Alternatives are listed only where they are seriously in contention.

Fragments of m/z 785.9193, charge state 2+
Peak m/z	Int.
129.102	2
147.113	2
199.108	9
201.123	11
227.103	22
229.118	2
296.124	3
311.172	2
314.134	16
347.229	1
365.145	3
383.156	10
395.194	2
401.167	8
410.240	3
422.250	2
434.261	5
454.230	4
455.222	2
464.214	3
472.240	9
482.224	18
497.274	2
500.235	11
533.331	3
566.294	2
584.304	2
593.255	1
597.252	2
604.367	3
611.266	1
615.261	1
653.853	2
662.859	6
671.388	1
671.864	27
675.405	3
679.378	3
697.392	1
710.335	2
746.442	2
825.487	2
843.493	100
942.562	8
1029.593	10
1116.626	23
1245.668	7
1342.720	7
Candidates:
  DIPESSVPAAAVSSIK: 99%
Modified residues: none
Monoisotopic mass: 1569.8250 Da
Precursor error: -0.6 ppm
Bond coverage: 13 of 15
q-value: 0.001
From protein: Uncharacterized protein (Amuc_1409, B2UKV9)
Organism: Akkermansia muciniphila
Observed mass: 1569.824 Da
Order taken from the database: D1-I2, S14-I15
Fragment assignments: 129.102 [y1-H2O]; 147.113 [y1]; 199.108 [internal-PE-CO]; 201.123 [a2]; 227.103 [internal-PE]; 229.118 [b2]; 296.124 [internal-PES-H2O]; 311.172 [internal-PAAA]; 314.134 [internal-PES]; 347.229 [y3]; 401.167 [internal-PESS]; 410.240 [internal-PAAAV]; 422.250 [y9++]; 434.261 [y4]; 497.274 [internal-PAAAVS]; 500.235 [internal-PESSV]; 533.331 [y5]; 604.367 [y6]; 611.266 [b6-H2O]; 662.859 [y14-H2O++]; 671.864 [y14++]; 675.405 [y7]; 710.335 [b7-H2O]; 746.442 [y8]; 825.487 [y9-H2O]; 843.493 [y9]; 942.562 [y10]; 1029.593 [y11]; 1116.626 [y12]; 1245.668 [y13]; 1342.720 [y14]

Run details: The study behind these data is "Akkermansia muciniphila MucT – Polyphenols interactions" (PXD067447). Sample source (organism): Akkermansia muciniphila ATCC BAA-835. Sample details: strain: MucT (ATCC BAA-835); material: cells; medium: basal medium; treatment: vehicle control; time: 21 h. The digest was prepared with trypsin. Note that the data were acquired on Orbitrap Exploris 480 with HCD fragmentation.